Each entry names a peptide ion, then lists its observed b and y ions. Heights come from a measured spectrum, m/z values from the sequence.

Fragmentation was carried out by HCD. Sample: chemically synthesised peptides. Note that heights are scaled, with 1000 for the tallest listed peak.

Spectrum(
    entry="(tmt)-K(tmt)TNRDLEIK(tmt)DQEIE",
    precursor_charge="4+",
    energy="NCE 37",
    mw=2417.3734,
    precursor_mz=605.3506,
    mz_array=np.array([148.060,261.145,294.218,320.211,344.742,358.554,439.263,476.957,479.814,537.327,587.428,593.869,596.043,634.386,658.390,677.072,714.932,720.086,757.781]),
    intensity_array=np.array([390,170,50,20,30,220,170,40,60,150,20,40,120,1000,220,440,50,950,40]),
    assignment=["y1","y2","b1++","b4+++","b2++","b5+++","b7+++","b8+++","b4++","b5++","b1","b6++","b9+++","b10+++","b7++","b11+++","b8++","b12+++","b13+++"]
)

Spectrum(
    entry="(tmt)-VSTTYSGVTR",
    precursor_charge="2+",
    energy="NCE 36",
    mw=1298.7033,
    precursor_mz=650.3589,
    mz_array=np.array([175.119,276.167,329.239,416.271,432.257,517.318,519.289,618.366,682.352,781.429,783.400,868.461,884.447,925.483,971.479,1024.551,1125.599]),
    intensity_array=np.array([1000,80,570,280,90,190,80,260,100,220,210,220,240,600,690,310,250]),
    assignment=["y1","y2","b1","b2","y4","b3","y5","b4","y6","b5","y7","b6","y8","b7","y9","b8","b9"]
)

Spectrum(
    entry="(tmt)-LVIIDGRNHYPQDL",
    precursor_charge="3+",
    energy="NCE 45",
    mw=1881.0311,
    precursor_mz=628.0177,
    mz_array=np.array([132.102,247.129,343.254,375.187,442.323,472.240,498.824,555.407,555.845,624.375,668.491,705.906,783.518,840.539,1110.683]),
    intensity_array=np.array([210,100,860,40,1000,120,310,620,370,420,160,40,520,50,20]),
    assignment=["y1","y2","b1","y3","b2","y4","b7++","b3","b8++","b9++","b4","b10++","b5","b6","b8"]
)

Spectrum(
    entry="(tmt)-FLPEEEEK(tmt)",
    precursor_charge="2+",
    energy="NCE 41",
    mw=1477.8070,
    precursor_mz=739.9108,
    mz_array=np.array([376.276,377.239,490.323,495.253,505.318,634.361,716.418,763.404,845.461,892.446,974.503,989.499,1102.583,1103.546]),
    intensity_array=np.array([210,1000,400,10,150,110,50,110,40,50,30,390,70,30]),
    assignment=["y1","b1","b2","y6++","y2","y3","b4","y4","b5","y5","b6","y6","y7","b7"]
)

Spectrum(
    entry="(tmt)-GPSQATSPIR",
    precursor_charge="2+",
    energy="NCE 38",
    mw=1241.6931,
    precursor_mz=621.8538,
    mz_array=np.array([175.119,287.192,384.244,385.256,386.719,471.276,472.288,478.762,573.336,599.335,644.373,670.372,771.420,772.431,858.452,859.463,955.505,956.516,1068.589]),
    intensity_array=np.array([1000,470,30,180,20,130,130,50,90,370,170,280,270,160,520,190,30,300,240]),
    assignment=["y1","b1","b2","y3","y7++","b3","y4","y9++","y5","b4","y6","b5","b6","y7","b7","y8","b8","y9","b9"]
)

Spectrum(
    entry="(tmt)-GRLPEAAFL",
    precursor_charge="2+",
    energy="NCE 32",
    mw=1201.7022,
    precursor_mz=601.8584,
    mz_array=np.array([132.102,279.170,391.740,427.258,443.293,462.777,536.311,556.377,647.340,782.472,853.509,924.546]),
    intensity_array=np.array([50,420,400,180,100,640,1000,50,80,30,60,250]),
    assignment=["y1","y2","b5++","b6++","b2","b7++","b8++","b3","y6","b5","b6","b7"]
)

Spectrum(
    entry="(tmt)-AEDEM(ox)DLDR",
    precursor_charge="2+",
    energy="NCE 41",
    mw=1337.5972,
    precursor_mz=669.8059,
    mz_array=np.array([175.119,290.146,301.207,403.230,430.250,518.257,545.277,674.319,936.382]),
    intensity_array=np.array([1000,60,180,620,170,90,550,310,50]),
    assignment=["y1","y2","b1","y3","b2","y4","b3","b4","b6"]
)

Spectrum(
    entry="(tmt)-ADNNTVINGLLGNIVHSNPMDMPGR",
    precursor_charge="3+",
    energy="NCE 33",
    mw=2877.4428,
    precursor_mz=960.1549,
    mz_array=np.array([175.119,301.207,329.193,416.234,460.234,530.277,571.247,620.782,644.320,677.324,745.368,762.856,803.354,819.398,844.436,917.397,938.018,957.520,961.472,981.534,1004.429,1018.014,1038.555,1071.563,1128.585,1141.488,1210.115,1240.556,1275.636,1353.640,1354.753,1467.683,1524.705,1637.789,1638.901]),
    intensity_array=np.array([51,51,282,154,1000,51,385,103,51,51,282,154,487,128,744,231,205,487,51,128,590,51,205,205,333,564,231,487,77,103,128,77,205,77,77]),
    assignment=["y1","b1","y3","b2","y4","b3","y10++","y11++","b4","y12++","b5","y14++","y7","y15++","b6","y8","b16++","b7","y18++","b17++","y9","y19++","b18++","b8","b9","y10","b21++","y11","b22++","y12","b11","y13","y14","y15","b14"]
)

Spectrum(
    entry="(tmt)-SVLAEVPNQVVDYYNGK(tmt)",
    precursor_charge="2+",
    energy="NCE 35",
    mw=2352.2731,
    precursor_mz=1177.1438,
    mz_array=np.array([317.202,376.276,416.271,433.297,529.355,547.340,600.392,710.403,729.434,763.396,828.503,873.467,925.556,988.494,1039.599,1087.562,1167.657,1186.631,1266.725,1314.689,1365.794,1428.732,1480.821,1525.785,1624.853,1753.896,1806.948,1824.933]),
    intensity_array=np.array([110,70,280,130,300,160,270,150,1000,20,840,320,10,170,20,150,50,60,40,30,30,30,70,480,60,20,10,20]),
    assignment=["b1","y1","b2","y2","b3","y3","b4","y4","b5","y11++","b6","y5","b7","y6","b8","y7","b9","y8","b10","y9","b11","y10","b12","y11","y12","y13","b14","y14"]
)

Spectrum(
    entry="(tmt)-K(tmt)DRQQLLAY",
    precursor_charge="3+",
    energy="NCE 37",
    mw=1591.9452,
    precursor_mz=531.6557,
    mz_array=np.array([182.081,253.118,351.731,429.782,493.811,557.840,614.382,670.924,702.455,706.443,891.505,1227.757]),
    intensity_array=np.array([700,260,110,40,120,600,1000,800,70,360,80,30]),
    assignment=["y1","y2","b2++","b3++","b4++","b5++","b6++","b7++","b2","b8++","y7","b6"]
)

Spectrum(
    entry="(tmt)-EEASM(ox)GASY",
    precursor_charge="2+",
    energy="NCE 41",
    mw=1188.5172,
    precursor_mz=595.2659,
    mz_array=np.array([182.081,269.113,359.213,488.255,559.292,646.325,793.360,850.381,921.419]),
    intensity_array=np.array([781,384,247,822,918,1000,151,370,41]),
    assignment=["y1","y2","b1","b2","b3","b4","b5","b6","b7"]
)

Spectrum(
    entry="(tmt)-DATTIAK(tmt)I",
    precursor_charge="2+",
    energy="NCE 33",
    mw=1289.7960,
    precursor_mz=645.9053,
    mz_array=np.array([345.197,416.234,489.360,517.282,560.397,580.358,618.330,673.481,731.414,774.529,802.451,875.576,946.613]),
    intensity_array=np.array([570,270,220,290,460,1000,340,220,330,220,180,210,250]),
    assignment=["b1","b2","y2","b3","y3","b7++","b4","y4","b5","y5","b6","y6","y7"]
)